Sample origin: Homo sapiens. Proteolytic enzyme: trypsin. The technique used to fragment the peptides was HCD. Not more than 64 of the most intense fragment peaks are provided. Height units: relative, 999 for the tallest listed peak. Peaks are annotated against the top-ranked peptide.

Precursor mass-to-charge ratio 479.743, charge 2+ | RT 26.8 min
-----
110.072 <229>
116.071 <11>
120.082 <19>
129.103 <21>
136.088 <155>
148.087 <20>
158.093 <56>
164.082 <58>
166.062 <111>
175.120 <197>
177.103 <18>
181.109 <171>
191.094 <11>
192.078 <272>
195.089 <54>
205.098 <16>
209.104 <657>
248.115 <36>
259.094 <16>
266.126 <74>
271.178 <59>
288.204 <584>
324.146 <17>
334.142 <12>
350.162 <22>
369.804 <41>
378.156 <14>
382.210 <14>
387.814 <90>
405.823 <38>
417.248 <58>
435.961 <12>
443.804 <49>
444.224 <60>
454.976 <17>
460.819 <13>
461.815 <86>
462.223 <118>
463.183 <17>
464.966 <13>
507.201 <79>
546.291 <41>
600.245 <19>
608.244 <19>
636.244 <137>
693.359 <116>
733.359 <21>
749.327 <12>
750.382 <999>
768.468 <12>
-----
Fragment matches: y1 = 175.120 | y2 = 288.204 | y3 = 417.248 | y4 = 546.291 | y5 = 693.359 | y6 = 750.382 | y7^2 = 444.224 | b2 = 209.104 | b3 = 266.126 | y1-NH3 = 158.093 | y2-NH3 = 271.178 | y6-NH3 = 733.359 | b2-H2O = 191.094 | b3-H2O = 248.115 | a2 = 181.109 | int(GF-CO) = 177.103 | int(HG) = 195.089 | int(GF) = 205.098 | int(EE) = 259.094 | int(GFE) = 334.142 | int(GFEE) = 463.183 | immonium H = 110.072 | immonium F = 120.082
Interpretation: AHGFEEIR - 99%
Mods: none
Calculated monoisotopic mass: 957.4668 Da
Matched intensity: 71%
Bonds covered: 7 of 7
Protein match: Zinc finger ZZ-type and EF-hand domain-containing protein 1 (ZZEF1, O43149)
Location: 2365-2372
Organism: Homo sapiens
Neutral mass: 957.471 Da